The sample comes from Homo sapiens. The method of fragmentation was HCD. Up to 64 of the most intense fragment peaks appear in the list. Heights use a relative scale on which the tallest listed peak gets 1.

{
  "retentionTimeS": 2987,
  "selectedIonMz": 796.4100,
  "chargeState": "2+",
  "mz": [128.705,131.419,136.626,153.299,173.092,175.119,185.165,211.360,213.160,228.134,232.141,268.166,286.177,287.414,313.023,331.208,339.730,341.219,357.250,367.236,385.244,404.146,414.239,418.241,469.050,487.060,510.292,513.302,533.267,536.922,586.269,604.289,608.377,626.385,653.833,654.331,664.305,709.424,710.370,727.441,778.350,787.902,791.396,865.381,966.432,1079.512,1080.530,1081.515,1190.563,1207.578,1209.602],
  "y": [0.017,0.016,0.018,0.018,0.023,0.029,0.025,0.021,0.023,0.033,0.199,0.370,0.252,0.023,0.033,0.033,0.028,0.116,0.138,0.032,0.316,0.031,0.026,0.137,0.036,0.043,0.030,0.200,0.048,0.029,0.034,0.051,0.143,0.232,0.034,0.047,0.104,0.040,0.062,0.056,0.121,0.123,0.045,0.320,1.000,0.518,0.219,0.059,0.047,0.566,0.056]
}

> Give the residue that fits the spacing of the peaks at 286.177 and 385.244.
gap=99.067; residue=valine (V); residue mass=99.068

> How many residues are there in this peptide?
15 residues.

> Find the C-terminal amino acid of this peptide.
The residue is arginine (R).

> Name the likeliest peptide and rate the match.
- ATLVQITSNMDSVGR	99%

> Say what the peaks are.
966.432 is y9, 1207.578 is y11, 1079.512 is y10, 268.166 is b3-H2O, 865.381 is y8, 385.244 is b4, 286.177 is b3, 626.385 is b6, 513.302 is b5, 232.141 is y2, 608.377 is b6-H2O, 357.250 is a4, 418.241 is y4, 787.902 is precursor-NH3++, 778.350 is y7, 341.219 is int(LVQ), 664.305 is y6, 710.370 is y13++, 727.441 is b7, 604.289 is y11++, 533.267 is y5, 654.331 is y12++ iso1, 709.424 is b7-H2O, 653.833 is y12++, 228.134 is int(VQ), 331.208 is y3, 367.236 is b4-H2O, 175.119 is y1, 185.165 is int(LV-CO), 213.160 is int(LV), 173.092 is b2

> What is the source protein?
Guanine nucleotide-binding protein subunit beta-4 (GNB4, Q9HAV0), residues 28 to 42.

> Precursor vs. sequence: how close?
Calculated m/z 796.4091 implies an error of +1.2 ppm.